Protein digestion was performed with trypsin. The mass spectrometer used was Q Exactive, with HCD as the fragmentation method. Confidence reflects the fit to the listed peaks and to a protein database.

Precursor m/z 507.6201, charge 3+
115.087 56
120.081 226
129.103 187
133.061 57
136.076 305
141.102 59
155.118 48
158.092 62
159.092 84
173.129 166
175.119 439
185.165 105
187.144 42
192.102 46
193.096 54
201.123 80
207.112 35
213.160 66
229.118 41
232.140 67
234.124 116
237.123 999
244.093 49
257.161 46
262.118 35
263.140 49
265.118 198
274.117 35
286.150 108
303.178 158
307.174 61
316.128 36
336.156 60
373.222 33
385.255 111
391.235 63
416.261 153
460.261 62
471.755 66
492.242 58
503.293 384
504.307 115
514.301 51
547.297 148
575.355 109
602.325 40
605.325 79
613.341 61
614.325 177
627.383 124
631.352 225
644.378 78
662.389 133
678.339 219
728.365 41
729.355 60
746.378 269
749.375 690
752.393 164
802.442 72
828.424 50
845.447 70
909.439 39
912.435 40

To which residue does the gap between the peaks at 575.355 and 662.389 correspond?
Gap 87.034: serine (S), residue mass 87.032.

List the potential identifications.
KYVLASLDQSLQR
Estimated confidence: 0.99
Also possible: n/a

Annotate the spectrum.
{"136.076": "immonium Y", "158.092": "y1-NH3", "175.119": "y1", "286.150": "y2-NH3", "303.178": "y2", "307.174": "y5-H2O^2+", "373.222": "b3-H2O", "391.235": "b3", "416.261": "y3", "503.293": "y4", "575.355": "b5", "613.341": "y5-H2O", "614.325": "y5-NH3", "631.352": "y5", "644.378": "b6-H2O", "662.389": "b6", "728.365": "y6-H2O", "729.355": "y6-NH3", "746.378": "y6"}

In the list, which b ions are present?
b3, b5 and b6.

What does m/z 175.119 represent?
The peak at m/z 175.119 is y1: the last residue (R), charge 1+.

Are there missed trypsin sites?
missed=1; after K1.

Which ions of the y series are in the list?
y1, y2, y3, y4, y5 and y6.